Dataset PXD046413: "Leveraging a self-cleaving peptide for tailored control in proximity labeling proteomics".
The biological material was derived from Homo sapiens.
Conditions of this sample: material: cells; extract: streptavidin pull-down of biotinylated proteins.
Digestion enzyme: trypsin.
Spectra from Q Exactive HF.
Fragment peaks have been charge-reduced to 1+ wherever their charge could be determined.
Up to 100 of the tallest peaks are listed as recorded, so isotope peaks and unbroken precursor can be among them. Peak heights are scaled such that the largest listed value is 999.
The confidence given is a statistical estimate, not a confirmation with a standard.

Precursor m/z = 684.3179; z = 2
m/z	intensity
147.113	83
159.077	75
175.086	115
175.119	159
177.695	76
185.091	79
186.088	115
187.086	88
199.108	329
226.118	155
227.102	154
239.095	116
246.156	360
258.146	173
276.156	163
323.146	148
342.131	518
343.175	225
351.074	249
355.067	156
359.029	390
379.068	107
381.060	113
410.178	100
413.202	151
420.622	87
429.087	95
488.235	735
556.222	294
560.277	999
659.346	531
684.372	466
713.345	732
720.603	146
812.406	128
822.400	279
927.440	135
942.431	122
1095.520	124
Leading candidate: PEDVDVPQPDEK (0.99)
Chemical formula: C58H90N14O24
Calculated mass: 1366.6252 Da
Matched intensity: 37%
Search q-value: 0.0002
Protein: Plectin (PLEC, Q15149)
Neutral mass: 1366.621 Da
Termini: one end was not made by the enzyme
Identified fragments: 147.113 = y(1)+ | 199.108 = a(2)+ | 227.102 = b(2)+ | 258.146 = y(2)-H2O+ | 276.156 = y(2)+ | 342.131 = b(3)+ | 488.235 = y(4)+ | 556.222 = b(5)+ | 713.345 = y(6)+ | 812.406 = y(7)+ | 927.440 = y(8)+